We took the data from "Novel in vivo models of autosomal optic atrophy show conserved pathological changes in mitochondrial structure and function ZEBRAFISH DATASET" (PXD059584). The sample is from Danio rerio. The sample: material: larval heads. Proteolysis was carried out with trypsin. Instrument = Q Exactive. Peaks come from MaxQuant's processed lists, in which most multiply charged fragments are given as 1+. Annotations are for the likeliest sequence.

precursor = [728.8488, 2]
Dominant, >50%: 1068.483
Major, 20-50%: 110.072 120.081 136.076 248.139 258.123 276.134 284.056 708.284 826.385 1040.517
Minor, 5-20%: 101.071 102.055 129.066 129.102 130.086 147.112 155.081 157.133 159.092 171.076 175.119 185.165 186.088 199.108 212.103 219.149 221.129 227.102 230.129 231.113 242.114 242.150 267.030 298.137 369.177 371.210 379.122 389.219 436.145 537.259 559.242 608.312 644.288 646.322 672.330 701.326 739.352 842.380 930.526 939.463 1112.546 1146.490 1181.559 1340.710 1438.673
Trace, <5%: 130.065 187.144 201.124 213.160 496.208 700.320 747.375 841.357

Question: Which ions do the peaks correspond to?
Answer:
| m/z | ion |
|---|---|
| 147.112 | y1 |
| 537.259 | y5 |
| 700.320 | y6 |
| 842.380 | y8 |
| 1068.483 | y10 |
| 276.134 | b2 |
| 389.219 | b3 |
| 1181.559 | b11 |
| 129.102 | y1-H2O |
| 130.086 | y1-NH3 |
| 258.123 | b2-H2O |
| 371.210 | b3-H2O |
| 101.071 | a1 |
| 248.139 | a2 |
| 369.177 | internal PEAA |
| 102.055 | immonium E |
| 120.081 | immonium F |
| 136.076 | immonium Y |

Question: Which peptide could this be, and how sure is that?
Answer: QFIPEAAYSSSEK [0.99]